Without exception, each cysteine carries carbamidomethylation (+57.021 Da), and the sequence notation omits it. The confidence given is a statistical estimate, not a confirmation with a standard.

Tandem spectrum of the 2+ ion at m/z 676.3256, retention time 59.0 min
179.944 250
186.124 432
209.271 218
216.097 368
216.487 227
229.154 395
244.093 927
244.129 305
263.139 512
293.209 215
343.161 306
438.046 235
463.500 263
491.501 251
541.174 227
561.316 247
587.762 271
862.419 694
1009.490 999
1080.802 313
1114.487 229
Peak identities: 561.316 (y4+); 862.419 (y6+ +WD); 1009.490 (y7+ +F); 244.093 (b2+ +NE); 343.161 (b3+ +V); 216.097 (a2+)
Best hit: NEVFWDWLSR
Confidence: probable
Calculated monoisotopic mass: 1350.6357 Da
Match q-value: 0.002
Stretches of unproven order: N1-E2, W5-D6, W7-R10

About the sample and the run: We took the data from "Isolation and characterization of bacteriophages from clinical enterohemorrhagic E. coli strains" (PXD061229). The sample: organism: Escherichia phage; strain: phi346; material: CsCl-purified phage particles; shiga toxin gene: stx2a present. Digestion: trypsin. Spectra were acquired by HCD fragmentation; the instrument was Orbitrap Fusion Lumos.